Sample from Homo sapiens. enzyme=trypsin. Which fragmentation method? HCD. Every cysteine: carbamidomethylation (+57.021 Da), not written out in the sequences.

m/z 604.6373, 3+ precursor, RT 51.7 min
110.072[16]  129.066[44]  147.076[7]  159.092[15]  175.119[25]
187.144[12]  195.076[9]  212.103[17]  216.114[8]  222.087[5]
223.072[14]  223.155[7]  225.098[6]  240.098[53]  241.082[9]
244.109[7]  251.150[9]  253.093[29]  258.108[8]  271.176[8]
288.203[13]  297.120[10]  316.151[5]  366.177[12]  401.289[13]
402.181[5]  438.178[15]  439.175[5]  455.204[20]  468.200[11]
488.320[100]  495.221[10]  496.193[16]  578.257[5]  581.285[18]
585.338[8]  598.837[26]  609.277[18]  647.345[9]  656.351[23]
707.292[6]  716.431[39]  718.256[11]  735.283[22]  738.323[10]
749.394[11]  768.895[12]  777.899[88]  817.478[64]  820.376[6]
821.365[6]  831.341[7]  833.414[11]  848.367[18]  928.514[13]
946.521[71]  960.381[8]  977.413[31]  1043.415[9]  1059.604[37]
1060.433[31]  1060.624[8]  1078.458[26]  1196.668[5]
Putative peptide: EQGWDHIQ[Deamidated]TIDSLLR 99%
PTMs: deamidation on Q8; Theoretical neutral mass: 1810.8850 Da; Error: +2.8 ppm; Cleavages seen: 12 of 14; From protein: Nuclear protein AMMECR1 (AMMECR1, Q9Y4X0); Organism: Homo sapiens; Precursor neutral mass: 1810.890 Da
Peak annotations: 110.072: Imm-H, 159.092: Imm-W, 175.119: y1+, 216.114: int. GW-CO, 223.155: int. HI-CO, 225.098: int. DH-CO, 240.098: b2-H2O+, 241.082: b2-NH3+, 244.109: int. GW, 251.150: int. HI, 253.093: int. DH, 258.108: b2+, 271.176: y2-NH3+, 288.203: y2+, 297.120: b3-H2O+, 316.151: int. IDS, 366.177: int. DHI, 401.289: y3+, 439.175: int. WDH, 488.320: y4+, 495.221: int. DHIQ[Deamidated], 496.193: int. GWDH, 585.338: y5-H2O+, 598.837: y10++, 647.345: y11-H2O++, 656.351: y11++, 716.431: y6+, 735.283: b6-H2O+, 749.394: y12++, 768.895: y13-H2O++, 777.899: y13++, 817.478: y7+, 833.414: y14-NH3++, 848.367: b7-H2O+, 928.514: y8-H2O+, 946.521: y8+, 977.413: b8-H2O+, 1059.604: y9+, 1078.458: b9-H2O+, 1196.668: y10+